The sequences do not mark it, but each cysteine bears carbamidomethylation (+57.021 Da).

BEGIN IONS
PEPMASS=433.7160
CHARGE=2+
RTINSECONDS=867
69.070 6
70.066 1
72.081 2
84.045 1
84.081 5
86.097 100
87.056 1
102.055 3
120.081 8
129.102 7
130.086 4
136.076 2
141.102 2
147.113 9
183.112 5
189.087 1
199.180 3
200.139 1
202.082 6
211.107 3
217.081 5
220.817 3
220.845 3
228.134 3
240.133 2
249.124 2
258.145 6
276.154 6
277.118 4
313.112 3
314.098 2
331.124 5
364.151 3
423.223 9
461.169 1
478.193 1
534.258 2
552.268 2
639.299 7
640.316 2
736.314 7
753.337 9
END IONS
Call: INSEFEK
ID confidence: 99%
PTMs: none | Theoretical neutral mass: 865.4181 Da | Explained intensity: 87% | Cleavages seen: 6 of 6 | Protein match: Acyl-CoA synthetase (PF3D7_1238800, Q8I535) | Location: 57-63 | Protein's organism: Plasmodium falciparum | Measured neutral mass: 865.417 Da | Stretches of unproven order: none
Assignments: 147.113 = y1 | 276.154 = y2 | 423.223 = y3 | 552.268 = y4 | 639.299 = y5 | 753.337 = y6 | 228.134 = b2 | 129.102 = y1-H2O | 130.086 = y1-NH3 | 258.145 = y2-H2O | 534.258 = y4-H2O | 736.314 = y6-NH3 | 211.107 = b2-NH3 | 200.139 = a2 | 189.087 = SE-CO internal | 202.082 = NS internal | 217.081 = SE internal | 249.124 = EF-CO internal | 277.118 = EF internal | 313.112 = NSE-H2O internal | 331.124 = NSE internal | 364.151 = SEF internal | 478.193 = NSEF internal | 84.045 = immonium E-H2O | 84.081 = immonium K-NH3 | 86.097 = immonium L/I | 87.056 = immonium N | 102.055 = immonium E | 120.081 = immonium F

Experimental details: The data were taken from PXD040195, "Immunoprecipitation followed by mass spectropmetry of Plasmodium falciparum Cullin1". The sample was sourced from Plasmodium falciparum 3D7. Digested with trypsin. Instrument: Q Exactive HF (fragmentation by HCD).